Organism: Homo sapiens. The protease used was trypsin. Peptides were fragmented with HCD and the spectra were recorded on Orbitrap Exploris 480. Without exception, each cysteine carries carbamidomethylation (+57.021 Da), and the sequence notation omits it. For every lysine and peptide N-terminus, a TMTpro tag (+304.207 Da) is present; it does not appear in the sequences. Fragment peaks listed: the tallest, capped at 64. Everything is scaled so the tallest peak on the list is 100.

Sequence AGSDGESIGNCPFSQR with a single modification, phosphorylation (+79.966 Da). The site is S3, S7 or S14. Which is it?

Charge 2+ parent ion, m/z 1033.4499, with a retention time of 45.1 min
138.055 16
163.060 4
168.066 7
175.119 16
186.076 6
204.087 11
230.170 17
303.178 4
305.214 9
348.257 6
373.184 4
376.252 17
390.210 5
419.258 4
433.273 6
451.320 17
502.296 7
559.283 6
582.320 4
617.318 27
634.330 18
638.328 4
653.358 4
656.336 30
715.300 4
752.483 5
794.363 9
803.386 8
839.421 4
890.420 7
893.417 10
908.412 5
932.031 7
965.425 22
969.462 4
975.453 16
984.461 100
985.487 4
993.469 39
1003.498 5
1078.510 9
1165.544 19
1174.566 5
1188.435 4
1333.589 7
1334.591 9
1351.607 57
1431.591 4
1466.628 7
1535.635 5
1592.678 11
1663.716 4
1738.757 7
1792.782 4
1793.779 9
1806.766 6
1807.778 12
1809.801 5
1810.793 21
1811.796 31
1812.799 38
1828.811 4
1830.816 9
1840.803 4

Fits S3, not S7: y10 at 1165.544, y12 at 1351.607 and y13 at 1466.628. Checked against y8 at 965.425, y10 at 1165.544 and y12 at 1351.607: S3 fits, no fit for S14. It is on S3, making the peptide AGS[Phospho]DGESIGNCPFSQR.

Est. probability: 0.99
Identified fragments: 175.119 y1, 303.178 y2, 305.214 whole tag, 348.257 a1, 373.184 y3-NH3, 376.252 b1, 390.210 y3, 433.273 b2, 502.296 b3-H3PO4, 617.318 b4-H3PO4, 634.330 y5, 715.300 b4, 794.363 y6, 803.386 b6-H3PO4, 890.420 b7-H3PO4, 908.412 y7, 965.425 y8, 984.461 p-H3PO4++, 1003.498 b8-H3PO4, 1078.510 y9, 1165.544 y10, 1174.566 b10-H3PO4, 1333.589 y12-H2O, 1334.591 b11-H3PO4, 1351.607 y12, 1466.628 y13, 1592.678 y15-H3PO4